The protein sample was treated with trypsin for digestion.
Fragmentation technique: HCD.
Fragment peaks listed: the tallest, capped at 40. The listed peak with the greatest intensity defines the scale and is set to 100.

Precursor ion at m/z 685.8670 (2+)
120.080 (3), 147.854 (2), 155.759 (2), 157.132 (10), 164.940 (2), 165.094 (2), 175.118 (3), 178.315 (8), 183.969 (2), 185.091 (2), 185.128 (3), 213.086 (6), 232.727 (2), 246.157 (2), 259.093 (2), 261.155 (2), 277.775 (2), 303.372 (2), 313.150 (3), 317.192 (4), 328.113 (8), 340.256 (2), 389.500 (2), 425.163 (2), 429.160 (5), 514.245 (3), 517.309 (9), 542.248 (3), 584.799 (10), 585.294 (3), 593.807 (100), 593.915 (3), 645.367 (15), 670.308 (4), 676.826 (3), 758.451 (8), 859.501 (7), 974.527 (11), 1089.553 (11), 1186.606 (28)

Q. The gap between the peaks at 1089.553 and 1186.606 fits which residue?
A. Measured gap 97.053 versus residue mass 97.053: a match to proline (P).

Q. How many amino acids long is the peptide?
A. Number of residues: 13.

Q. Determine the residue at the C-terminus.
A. R (arginine).

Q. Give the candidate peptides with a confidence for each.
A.
  AIPDDTLQSIAAR - 99%

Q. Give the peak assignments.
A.
157.132: a2
175.118: y1
185.091: internal-PD-CO
185.128: b2
213.086: internal-PD
246.157: y2
317.192: y3
328.113: internal-PDD
429.160: internal-PDDT
517.309: y5
542.248: internal-PDDTL
584.799: y11-H2O^2+
585.294: y11-NH3^2+
593.807: y11^2+
645.367: y6
670.308: internal-PDDTLQ
758.451: y7
859.501: y8
974.527: y9
1089.553: y10
1186.606: y11

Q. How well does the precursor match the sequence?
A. Computed m/z 685.8673, giving -0.5 ppm error.